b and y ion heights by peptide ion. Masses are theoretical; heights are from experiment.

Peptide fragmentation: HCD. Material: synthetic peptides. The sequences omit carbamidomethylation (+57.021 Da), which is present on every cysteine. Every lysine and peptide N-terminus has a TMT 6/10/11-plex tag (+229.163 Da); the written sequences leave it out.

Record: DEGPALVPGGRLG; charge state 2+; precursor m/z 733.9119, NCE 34
189.12 6 y(2)
328.20 7 y(7)^2
345.20 78 b(1)
402.25 4 y(4)
459.27 7 y(5)
474.24 61 b(2)
531.26 39 b(3)
556.32 100 y(6)
628.31 5 b(4)
639.85 53 b(11)^2
655.39 24 y(7)
696.40 10 b(12)^2
699.35 59 b(5)
768.47 11 y(8)
812.44 82 b(6)
839.51 4 y(9)
911.50 66 b(7)
936.56 20 y(10)
993.58 43 y(11)
1065.58 2 b(9)
1122.63 35 y(12)

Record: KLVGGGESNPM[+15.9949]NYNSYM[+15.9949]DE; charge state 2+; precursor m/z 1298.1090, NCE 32
410.12 34 y(3)
573.19 12 y(4)
587.43 42 b(1)
650.88 34 b(9)^2
660.22 6 y(5)
699.41 7 b(10)^2
700.51 30 b(2)
772.93 11 b(11)^2
774.26 8 y(6)
799.58 47 b(3)
829.95 20 b(12)^2
856.60 16 b(4)
911.48 17 b(13)^2
913.62 11 b(5)
937.32 4 y(7)
968.50 14 b(14)^2
970.64 7 b(6)
1012.02 8 b(15)^2
1093.55 4 b(16)^2
1099.69 30 b(7)
1186.72 16 b(8)
1295.46 10 y(10)
1300.76 100 b(9)
1397.82 3 b(10)
1544.85 2 b(11)
1658.89 3 b(12)

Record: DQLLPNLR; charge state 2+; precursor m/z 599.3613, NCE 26
175.12 36 y(1)
288.20 8 y(2)
345.20 44 b(1)
473.26 15 b(2)
499.30 28 y(4)
586.34 34 b(3)
612.38 17 y(5)
699.42 100 b(4)
725.47 12 y(6)
853.53 39 y(7)
910.52 19 b(6)
1023.60 19 b(7)

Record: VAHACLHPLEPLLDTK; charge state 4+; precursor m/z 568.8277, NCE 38
239.17 3 y(2)^2
269.17 16 b(3)^2
304.69 5 b(4)^2
329.24 8 b(1)
340.19 26 b(7)^3
372.54 7 b(8)^3
376.28 53 y(1)
384.70 20 b(5)^2
400.28 17 b(2)
410.23 5 b(9)^3
441.25 21 b(6)^2
453.25 20 b(10)^3
458.29 2 y(6)^2
477.32 81 y(2)
485.60 43 b(11)^3
509.78 100 b(7)^2
537.33 10 b(3)
558.30 13 b(8)^2
592.35 99 y(3)
608.37 9 b(4)
614.84 23 b(9)^2
679.37 71 b(10)^2
705.43 38 y(4)
727.89 21 b(11)^2
768.40 10 b(5)
784.43 21 b(12)^2
818.52 5 y(5)
881.49 29 b(6)
915.57 3 y(6)
1018.55 21 b(7)

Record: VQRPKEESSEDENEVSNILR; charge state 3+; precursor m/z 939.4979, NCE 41
175.12 100 y(1)
288.20 11 y(2)
329.24 30 b(1)
401.29 7 y(3)
457.30 17 b(2)
515.33 4 y(4)
598.88 7 b(6)^2
602.36 13 y(5)
613.40 10 b(3)
701.43 21 y(6)
750.43 5 b(9)^2
814.95 9 b(10)^2
830.47 9 y(7)
872.47 46 b(11)^2
936.99 12 b(12)^2
944.52 17 y(8)
994.01 25 b(13)^2
1058.53 16 b(14)^2
1073.56 31 y(9)
1102.55 7 y(17)^2
1188.59 8 y(10)
1208.60 4 b(17)^2
1321.69 7 b(19)^2
1404.66 6 y(12)
1491.69 4 y(13)

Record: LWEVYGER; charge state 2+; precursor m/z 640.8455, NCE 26
175.12 100 y(1)
343.25 80 b(1)
529.33 20 b(2)
623.31 60 y(5)
658.38 80 b(3)
752.36 20 y(6)
757.44 60 b(4)
920.51 40 b(5)
938.44 80 y(7)
977.53 20 b(6)
1106.57 80 b(7)

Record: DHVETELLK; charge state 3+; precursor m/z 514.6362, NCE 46
241.63 18 b(2)^2
291.17 5 b(3)^2
345.20 63 b(1)
355.69 7 b(4)^2
376.28 42 y(1)
406.21 2 b(5)^2
482.26 100 b(2)
489.36 28 y(2)
581.32 10 b(3)
602.44 8 y(3)
710.37 5 b(4)
731.49 2 y(4)
811.41 1 b(5)
832.53 1 y(5)